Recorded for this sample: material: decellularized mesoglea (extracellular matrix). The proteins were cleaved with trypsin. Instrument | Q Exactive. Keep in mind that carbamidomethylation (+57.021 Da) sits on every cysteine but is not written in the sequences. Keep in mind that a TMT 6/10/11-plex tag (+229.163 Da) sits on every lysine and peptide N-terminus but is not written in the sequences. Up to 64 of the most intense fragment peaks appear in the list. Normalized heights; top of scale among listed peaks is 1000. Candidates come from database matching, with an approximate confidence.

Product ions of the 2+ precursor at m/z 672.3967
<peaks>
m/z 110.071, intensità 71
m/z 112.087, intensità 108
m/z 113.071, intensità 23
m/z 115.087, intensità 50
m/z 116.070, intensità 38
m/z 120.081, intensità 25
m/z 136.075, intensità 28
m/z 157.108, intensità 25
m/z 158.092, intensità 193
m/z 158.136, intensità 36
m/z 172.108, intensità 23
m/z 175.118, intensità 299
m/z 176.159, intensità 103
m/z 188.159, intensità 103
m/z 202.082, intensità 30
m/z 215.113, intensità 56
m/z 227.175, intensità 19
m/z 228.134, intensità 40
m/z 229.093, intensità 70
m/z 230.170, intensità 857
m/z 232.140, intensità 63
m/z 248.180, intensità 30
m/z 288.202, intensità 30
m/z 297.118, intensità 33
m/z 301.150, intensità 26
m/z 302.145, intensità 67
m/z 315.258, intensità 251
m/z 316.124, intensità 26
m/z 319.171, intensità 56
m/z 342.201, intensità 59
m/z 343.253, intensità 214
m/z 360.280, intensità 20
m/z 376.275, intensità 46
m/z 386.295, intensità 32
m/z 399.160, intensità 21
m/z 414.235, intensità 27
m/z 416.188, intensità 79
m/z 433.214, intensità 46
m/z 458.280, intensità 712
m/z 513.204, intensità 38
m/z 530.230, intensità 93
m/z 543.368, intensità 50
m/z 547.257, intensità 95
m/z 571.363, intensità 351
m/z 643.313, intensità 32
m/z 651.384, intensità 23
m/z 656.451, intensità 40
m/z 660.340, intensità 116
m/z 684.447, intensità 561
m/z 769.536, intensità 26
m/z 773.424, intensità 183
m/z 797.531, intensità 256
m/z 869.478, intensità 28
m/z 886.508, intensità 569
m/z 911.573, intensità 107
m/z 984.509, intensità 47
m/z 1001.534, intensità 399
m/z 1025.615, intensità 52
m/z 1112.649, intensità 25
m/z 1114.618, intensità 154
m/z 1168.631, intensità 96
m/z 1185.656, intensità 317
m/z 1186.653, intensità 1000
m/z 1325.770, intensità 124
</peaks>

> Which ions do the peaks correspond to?
imm(R-NH3)	112.087
y1-H2O	157.108
y1-NH3	158.092
y1	175.118
internal NS	202.082
y2-NH3	215.113
internal IL	227.175
internal IN	228.134
internal NN	229.093
whole tag	230.170
y2	232.140
y3-NH3	302.145
a1	315.258
internal NNS	316.124
y3	319.171
internal DIL	342.201
b1	343.253
y4-NH3	416.188
y4	433.214
b2	458.280
y5-NH3	530.230
a3	543.368
y5	547.257
b3	571.363
y6-NH3	643.313
a4	656.451
y6	660.340
b4	684.447
a5	769.536
y7	773.424
b5	797.531
y8-NH3	869.478
y8	886.508
b6	911.573
y9-NH3	984.509
y9	1001.534
b7	1025.615
b8	1112.649

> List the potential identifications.
IDILINNSGR, probability 99%

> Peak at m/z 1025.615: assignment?
m/z 1025.615 represents b7, namely the first 7 residues (IDILINN), charge 1+.

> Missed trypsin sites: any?
Zero missed sites.